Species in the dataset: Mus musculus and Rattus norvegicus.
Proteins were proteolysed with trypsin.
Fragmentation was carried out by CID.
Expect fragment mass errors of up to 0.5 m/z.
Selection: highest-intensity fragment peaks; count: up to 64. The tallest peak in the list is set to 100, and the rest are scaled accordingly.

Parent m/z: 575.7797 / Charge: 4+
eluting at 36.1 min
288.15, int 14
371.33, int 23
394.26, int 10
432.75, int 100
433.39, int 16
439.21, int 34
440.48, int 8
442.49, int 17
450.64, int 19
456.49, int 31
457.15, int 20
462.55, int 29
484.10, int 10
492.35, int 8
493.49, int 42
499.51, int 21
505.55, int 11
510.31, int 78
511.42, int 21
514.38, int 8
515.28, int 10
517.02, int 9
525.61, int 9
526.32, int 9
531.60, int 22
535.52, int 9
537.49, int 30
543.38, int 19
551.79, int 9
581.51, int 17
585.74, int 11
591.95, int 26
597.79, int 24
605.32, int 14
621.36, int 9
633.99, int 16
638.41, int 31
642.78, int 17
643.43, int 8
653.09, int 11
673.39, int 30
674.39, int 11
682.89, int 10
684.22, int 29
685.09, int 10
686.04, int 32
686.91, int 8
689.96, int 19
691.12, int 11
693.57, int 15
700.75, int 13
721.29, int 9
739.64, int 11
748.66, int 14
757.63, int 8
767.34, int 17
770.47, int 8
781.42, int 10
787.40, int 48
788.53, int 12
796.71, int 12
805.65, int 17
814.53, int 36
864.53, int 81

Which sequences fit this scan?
{"NTQNFKPAPATNTQNYATYR": "99%"}

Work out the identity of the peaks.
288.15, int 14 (n/a)
371.33, int 23 (n/a)
394.26, int 10 (n/a)
432.75, int 100 (n/a)
433.39, int 16 (n/a)
439.21, int 34 (y3)
440.48, int 8 (n/a)
442.49, int 17 (n/a)
450.64, int 19 (n/a)
456.49, int 31 (n/a)
457.15, int 20 (n/a)
462.55, int 29 (n/a)
484.10, int 10 (n/a)
492.35, int 8 (y4-H2O)
493.49, int 42 (n/a)
499.51, int 21 (n/a)
505.55, int 11 (n/a)
510.31, int 78 (y4)
511.42, int 21 (y4 isotope)
514.38, int 8 (n/a)
515.28, int 10 (n/a)
517.02, int 9 (n/a)
525.61, int 9 (n/a)
526.32, int 9 (n/a)
531.60, int 22 (n/a)
535.52, int 9 (b10++)
537.49, int 30 (n/a)
543.38, int 19 (n/a)
551.79, int 9 (n/a)
581.51, int 17 (n/a)
585.74, int 11 (b11++)
591.95, int 26 (n/a)
597.79, int 24 (n/a)
605.32, int 14 (b5)
621.36, int 9 (n/a)
633.99, int 16 (n/a)
638.41, int 31 (n/a)
642.78, int 17 (b12++ or y11-H2O++)
643.43, int 8 (n/a)
653.09, int 11 (n/a)
673.39, int 30 (y5)
674.39, int 11 (y5 isotope)
682.89, int 10 (n/a)
684.22, int 29 (n/a)
685.09, int 10 (n/a)
686.04, int 32 (n/a)
686.91, int 8 (n/a)
689.96, int 19 (n/a)
691.12, int 11 (n/a)
693.57, int 15 (b13++)
700.75, int 13 (n/a)
721.29, int 9 (n/a)
739.64, int 11 (n/a)
748.66, int 14 (n/a)
757.63, int 8 (b14++)
767.34, int 17 (n/a)
770.47, int 8 (n/a)
781.42, int 10 (n/a)
787.40, int 48 (y6)
788.53, int 12 (y6 isotope)
796.71, int 12 (n/a)
805.65, int 17 (n/a)
814.53, int 36 (b15++)
864.53, int 81 (n/a)

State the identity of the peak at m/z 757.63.
Assignment for m/z 757.63: b14++, i.e. the first 14 residues (NTQNFKPAPATNTQ), charge 2+.

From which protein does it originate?
Glutamate receptor 3 (Gria3, Q9Z2W9, Mus musculus), residues 856 to 875; the same sequence is also encoded elsewhere (other genes: 1).